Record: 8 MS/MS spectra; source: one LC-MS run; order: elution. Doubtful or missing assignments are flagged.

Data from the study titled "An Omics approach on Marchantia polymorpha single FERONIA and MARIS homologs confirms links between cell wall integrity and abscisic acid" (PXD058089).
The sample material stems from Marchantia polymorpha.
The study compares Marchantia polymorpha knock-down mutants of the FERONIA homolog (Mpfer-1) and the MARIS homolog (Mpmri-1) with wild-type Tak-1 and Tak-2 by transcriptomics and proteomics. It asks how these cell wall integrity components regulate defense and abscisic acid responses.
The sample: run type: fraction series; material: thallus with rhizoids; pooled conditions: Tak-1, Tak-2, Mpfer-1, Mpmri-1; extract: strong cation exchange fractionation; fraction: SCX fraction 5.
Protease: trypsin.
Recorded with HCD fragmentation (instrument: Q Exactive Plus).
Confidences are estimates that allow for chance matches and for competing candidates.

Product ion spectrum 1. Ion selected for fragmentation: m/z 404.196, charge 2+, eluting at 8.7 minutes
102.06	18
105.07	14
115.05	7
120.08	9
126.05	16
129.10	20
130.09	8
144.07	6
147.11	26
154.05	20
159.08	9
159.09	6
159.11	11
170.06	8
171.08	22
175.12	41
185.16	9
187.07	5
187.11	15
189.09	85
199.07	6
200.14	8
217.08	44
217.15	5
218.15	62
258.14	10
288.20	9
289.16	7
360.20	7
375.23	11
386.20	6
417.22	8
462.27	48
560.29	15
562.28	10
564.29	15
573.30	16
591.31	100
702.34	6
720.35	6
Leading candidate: SEESSLR
P(correct): 0.98
Calculated monoisotopic mass: 806.3770 Da; Intensity explained: 52%
Peak assignments:
mz,ion
102.06,imm(E)
175.12,y1
189.09,a2
199.07,b2-H2O
217.08,b2
288.20,y2
375.23,y3
462.27,y4
573.30,y5-H2O
591.31,y5
702.34,y6-H2O
720.35,y6

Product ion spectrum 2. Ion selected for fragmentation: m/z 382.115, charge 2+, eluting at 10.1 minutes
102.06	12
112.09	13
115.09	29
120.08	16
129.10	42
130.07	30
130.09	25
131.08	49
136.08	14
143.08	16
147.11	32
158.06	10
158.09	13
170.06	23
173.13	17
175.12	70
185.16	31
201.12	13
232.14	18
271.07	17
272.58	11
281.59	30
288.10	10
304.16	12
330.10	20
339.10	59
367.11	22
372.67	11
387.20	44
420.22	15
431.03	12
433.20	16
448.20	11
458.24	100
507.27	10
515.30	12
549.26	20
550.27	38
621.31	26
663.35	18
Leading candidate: unidentified

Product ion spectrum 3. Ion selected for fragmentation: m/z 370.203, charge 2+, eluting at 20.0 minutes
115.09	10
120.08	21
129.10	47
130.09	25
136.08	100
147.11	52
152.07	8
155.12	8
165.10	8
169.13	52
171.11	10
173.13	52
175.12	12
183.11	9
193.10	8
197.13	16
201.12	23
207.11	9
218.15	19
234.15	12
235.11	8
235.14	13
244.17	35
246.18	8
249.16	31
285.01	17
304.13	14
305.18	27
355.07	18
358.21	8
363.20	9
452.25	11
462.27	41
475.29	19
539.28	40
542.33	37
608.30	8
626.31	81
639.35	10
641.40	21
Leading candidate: LSSFSAK
P(correct): 0.98
Calculated monoisotopic mass: 738.3912 Da; Intensity explained: 43%
Peak assignments:
mz,ion
120.08,imm(F)
129.10,y1-H2O
130.09,y1-NH3
147.11,y1
173.13,a2
183.11,b2-H2O
201.12,b2
218.15,y2
305.18,y3
452.25,y4
539.28,y5
608.30,y6-H2O
626.31,y6

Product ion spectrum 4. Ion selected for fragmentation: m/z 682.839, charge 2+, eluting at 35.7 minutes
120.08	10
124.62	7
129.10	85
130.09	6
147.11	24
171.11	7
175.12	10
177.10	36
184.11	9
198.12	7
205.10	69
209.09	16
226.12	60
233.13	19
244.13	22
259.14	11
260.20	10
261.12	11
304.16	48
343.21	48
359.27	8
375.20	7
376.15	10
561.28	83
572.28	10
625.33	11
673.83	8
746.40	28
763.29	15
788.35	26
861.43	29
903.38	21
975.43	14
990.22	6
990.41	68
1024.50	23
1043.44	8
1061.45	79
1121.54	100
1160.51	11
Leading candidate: DKPYDGSQDVIK
P(correct): 0.99
Calculated monoisotopic mass: 1363.6620 Da; Intensity explained: 47%
Peak assignments:
mz,ion
129.10,y1-H2O
130.09,y1-NH3
147.11,y1
226.12,b2-H2O
244.13,b2
260.20,y2
359.27,y3
376.15,PYD internal
561.28,y10++
625.33,y11++
673.83,parent-H2O++
746.40,y7
861.43,y8
1024.50,y9
1121.54,y10

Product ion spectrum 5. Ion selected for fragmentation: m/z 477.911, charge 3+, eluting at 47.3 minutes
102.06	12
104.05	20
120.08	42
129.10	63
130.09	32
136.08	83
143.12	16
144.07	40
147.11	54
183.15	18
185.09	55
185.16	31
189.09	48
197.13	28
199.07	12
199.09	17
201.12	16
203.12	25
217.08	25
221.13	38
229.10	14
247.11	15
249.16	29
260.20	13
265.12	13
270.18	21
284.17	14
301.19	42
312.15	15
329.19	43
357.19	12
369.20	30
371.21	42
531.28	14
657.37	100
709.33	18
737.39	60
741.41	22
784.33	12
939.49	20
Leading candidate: DTLYTTPENLHK
P(correct): 0.85
Calculated monoisotopic mass: 1430.7042 Da; Intensity explained: 38%
Peak assignments:
mz,ion
102.06,imm(E)
129.10,y1-H2O
130.09,y1-NH3
136.08,imm(Y)
147.11,y1
189.09,a2
199.07,b2-H2O
217.08,b2
284.17,y2
312.15,b3-H2O
369.20,y6++
737.39,y6
939.49,y8

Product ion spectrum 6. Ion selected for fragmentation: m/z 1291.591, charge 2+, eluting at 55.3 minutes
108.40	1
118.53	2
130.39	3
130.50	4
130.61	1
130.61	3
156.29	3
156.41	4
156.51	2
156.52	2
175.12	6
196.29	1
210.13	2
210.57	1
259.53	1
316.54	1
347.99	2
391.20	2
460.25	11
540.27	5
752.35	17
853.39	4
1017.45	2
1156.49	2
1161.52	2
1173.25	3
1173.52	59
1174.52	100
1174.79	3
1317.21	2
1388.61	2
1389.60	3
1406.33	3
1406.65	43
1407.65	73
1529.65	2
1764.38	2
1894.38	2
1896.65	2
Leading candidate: unassigned

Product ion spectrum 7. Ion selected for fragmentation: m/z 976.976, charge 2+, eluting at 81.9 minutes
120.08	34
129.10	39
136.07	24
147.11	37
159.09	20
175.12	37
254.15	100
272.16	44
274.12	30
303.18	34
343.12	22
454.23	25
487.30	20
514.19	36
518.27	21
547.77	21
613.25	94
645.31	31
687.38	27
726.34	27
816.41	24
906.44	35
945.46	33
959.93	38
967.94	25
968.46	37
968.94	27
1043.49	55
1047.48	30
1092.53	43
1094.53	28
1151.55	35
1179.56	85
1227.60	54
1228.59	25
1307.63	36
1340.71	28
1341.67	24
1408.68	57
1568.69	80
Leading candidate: GTLIC(cam)TQSFEEAEALGAR
P(correct): 0.99
Calculated monoisotopic mass: 1951.9309 Da; Intensity explained: 48%
Peak assignments:
mz,ion
120.08,imm(F)
175.12,y1
254.15,b3-H2O
272.16,b3
274.12,IC(cam) internal
303.18,y3
487.30,y5
645.31,y12-H2O++
687.38,y7
945.46,y9
968.46,parent-NH3++
1092.53,y10
1179.56,y11
1307.63,y12
1408.68,y13
1568.69,y14

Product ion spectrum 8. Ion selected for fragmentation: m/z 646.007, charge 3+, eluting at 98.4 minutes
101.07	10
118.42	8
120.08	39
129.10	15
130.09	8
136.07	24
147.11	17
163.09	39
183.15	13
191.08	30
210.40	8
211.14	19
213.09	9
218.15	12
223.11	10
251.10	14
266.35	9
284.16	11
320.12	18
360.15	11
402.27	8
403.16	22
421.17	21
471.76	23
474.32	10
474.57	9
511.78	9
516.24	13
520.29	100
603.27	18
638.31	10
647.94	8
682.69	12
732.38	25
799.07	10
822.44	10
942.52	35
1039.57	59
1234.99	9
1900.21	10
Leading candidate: unassigned